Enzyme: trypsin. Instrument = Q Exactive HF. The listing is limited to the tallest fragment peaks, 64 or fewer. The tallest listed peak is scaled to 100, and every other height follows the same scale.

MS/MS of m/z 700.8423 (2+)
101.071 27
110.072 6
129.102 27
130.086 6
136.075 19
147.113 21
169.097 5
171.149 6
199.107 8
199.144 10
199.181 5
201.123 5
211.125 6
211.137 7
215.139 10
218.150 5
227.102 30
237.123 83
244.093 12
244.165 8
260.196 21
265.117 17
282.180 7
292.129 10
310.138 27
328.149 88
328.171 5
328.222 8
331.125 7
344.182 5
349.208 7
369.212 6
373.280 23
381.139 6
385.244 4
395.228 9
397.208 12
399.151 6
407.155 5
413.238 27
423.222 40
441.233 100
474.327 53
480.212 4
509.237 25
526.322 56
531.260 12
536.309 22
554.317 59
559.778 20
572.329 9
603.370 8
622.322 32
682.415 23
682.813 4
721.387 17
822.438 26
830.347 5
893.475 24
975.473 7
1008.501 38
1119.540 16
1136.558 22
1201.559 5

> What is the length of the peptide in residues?
Length: 12 residues.

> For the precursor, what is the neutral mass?
The m/z less the proton mass (1.00728), all multiplied by 2, is 1399.670 Da.

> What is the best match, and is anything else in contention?
TYQDATVIC[Carbamidomethyl]TTK
Estimated confidence: 0.99

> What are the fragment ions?
y1+ 147.113
y3+ 349.208
y4+ 509.237
y5+ 622.322
y6+ 721.387
y7+ 822.438
y8+ 893.475
y9+ 1008.501
y10+ 1136.558
b2+ 265.117
y1-H2O+ 129.102
y1-NH3+ 130.086
y10-NH3+ 1119.540
y10-H2O++ 559.778
a2+ 237.123
ATVI internal 385.244
YQD internal 407.155
imm(Q) 101.071
imm(Y) 136.075

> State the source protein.
Uncharacterized protein LOC116288820 (LOC116288820, A0A6P8H8G8, Actinia tenebrosa), residues 228 to 239.

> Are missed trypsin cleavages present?
No site was missed.

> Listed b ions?
b2.

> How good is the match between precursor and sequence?
Taking 700.8399 as the calculated m/z, the error equals +3.4 ppm.